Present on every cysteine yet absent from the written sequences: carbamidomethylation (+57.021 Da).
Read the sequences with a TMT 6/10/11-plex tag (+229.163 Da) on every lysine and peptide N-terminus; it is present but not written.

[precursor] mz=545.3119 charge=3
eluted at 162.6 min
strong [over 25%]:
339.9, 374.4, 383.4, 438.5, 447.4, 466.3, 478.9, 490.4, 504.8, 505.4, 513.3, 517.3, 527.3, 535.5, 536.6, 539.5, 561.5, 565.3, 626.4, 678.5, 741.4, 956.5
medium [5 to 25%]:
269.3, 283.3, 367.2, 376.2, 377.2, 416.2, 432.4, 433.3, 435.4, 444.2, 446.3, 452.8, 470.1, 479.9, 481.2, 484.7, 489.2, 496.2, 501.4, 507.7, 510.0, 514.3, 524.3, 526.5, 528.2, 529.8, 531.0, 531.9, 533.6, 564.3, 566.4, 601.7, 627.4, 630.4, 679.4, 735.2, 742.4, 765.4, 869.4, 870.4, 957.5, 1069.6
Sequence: HVVLSQDIPHIF
Confidence: 99%
Close rivals: none close
Mods: only the fixed ones | Calculated monoisotopic mass: 1632.9191 Da | Protein: Prolow-density lipoprotein receptor-related protein 1 (Lrp1, G3V928) | Residues: 3225-3236 | Protein's organism: Rattus norvegicus | Neutral mass: 1632.914 Da | Order not fixed by the main ion series: H10-I11
Labelled peaks: 283.3 is b3^2+ | 339.9 is b4^2+ | 367.2 is b1 | 383.4 is b5^2+ | 416.2 is y3 | 435.4 is y7^2+ | 447.4 is b6^2+ | 466.3 is b2 | 478.9 is y8^2+ | 490.4 is b11^3+ | 504.8 is b7^2+ | 513.3 is y4 | 514.3 is y4 iso1 | 535.5 is y9^2+ | 539.5 is precursor-18^3+ | 561.5 is b8^2+ | 565.3 is b3 | 566.4 is b3 iso1 | 626.4 is y5 | 627.4 is y5 iso1 | 678.5 is b4 or b10^2+ | 735.2 is b11^2+ | 741.4 is y6 | 742.4 is y6 iso1 | 765.4 is b5 | 869.4 is y7 | 870.4 is y7 iso1 | 956.5 is y8 | 957.5 is y8 iso1 | 1069.6 is y9

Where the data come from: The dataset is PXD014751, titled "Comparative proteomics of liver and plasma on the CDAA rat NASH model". The biological material was derived from Rattus norvegicus. The sample: strain: Han Wistar (RjHan:WI); time: 12 weeks on diet; diet: CDAA and CSAA animals mixed in one TMT plex. The digesting enzyme was trypsin. MS instrument: Orbitrap Fusion Lumos | fragmentation: CID. The fragment scans are low resolution (about ±0.5 m/z).